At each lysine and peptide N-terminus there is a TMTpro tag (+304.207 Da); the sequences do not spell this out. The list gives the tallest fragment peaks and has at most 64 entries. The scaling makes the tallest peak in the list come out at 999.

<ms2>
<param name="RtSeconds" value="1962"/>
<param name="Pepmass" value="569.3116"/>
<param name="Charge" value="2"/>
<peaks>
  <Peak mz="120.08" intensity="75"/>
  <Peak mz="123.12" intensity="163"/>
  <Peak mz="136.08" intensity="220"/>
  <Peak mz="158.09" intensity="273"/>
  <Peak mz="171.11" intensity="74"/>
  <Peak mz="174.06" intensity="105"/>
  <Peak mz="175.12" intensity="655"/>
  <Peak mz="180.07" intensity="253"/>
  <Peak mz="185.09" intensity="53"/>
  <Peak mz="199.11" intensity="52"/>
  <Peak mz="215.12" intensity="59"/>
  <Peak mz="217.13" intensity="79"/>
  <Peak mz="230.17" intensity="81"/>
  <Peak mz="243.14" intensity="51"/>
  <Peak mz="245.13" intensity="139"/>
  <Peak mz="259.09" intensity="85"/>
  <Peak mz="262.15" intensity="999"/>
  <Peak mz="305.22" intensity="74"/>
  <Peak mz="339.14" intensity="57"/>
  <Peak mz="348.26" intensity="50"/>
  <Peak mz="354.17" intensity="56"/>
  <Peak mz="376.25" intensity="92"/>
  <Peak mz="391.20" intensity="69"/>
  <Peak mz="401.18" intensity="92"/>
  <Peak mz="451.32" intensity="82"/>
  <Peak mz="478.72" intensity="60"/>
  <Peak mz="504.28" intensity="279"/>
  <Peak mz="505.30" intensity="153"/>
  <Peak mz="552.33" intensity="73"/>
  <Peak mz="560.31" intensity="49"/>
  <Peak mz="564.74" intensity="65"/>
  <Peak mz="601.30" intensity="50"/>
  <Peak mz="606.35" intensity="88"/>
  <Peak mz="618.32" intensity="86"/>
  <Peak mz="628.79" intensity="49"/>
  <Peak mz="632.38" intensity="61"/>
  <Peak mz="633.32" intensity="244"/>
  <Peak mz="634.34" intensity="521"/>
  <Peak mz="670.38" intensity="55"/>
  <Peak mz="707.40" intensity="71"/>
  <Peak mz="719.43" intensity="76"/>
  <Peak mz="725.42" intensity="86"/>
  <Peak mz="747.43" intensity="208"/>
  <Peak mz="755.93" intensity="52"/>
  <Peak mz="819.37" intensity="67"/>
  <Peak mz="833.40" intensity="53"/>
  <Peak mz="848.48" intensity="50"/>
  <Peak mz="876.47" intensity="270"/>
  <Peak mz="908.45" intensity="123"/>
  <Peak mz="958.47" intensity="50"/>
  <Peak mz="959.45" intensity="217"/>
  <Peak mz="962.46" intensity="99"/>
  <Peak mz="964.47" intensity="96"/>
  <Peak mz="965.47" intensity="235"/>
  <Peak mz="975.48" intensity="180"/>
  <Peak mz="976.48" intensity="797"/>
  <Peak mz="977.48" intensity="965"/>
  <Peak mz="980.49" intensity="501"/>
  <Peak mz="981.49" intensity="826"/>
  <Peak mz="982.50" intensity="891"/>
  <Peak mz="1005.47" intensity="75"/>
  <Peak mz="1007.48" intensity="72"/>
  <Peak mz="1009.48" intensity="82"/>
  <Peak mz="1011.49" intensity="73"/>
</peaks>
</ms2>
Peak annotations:
262.15 y2+
175.12 y1+
634.34 b3+
504.28 y4+
158.09 y1-NH3+
876.47 b5+
633.32 y5+
747.43 b4+
505.30 b2+
245.13 y2-NH3+
376.25 b1+
606.35 a3+
719.43 a4+
305.22 whole tag
391.20 y3+
348.26 a1+
848.48 a5+
560.31 parent-H2O++
Peptide: AEELESR [moderate, 70%]; or AEEIESR [very low, 30%]

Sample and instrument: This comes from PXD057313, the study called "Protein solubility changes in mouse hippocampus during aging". organism=Mus musculus. The sample: run type: fraction series; material: hippocampus; fraction: 14. Proteins were proteolysed with trypsin. These are HCD spectra acquired on Orbitrap Exploris 480.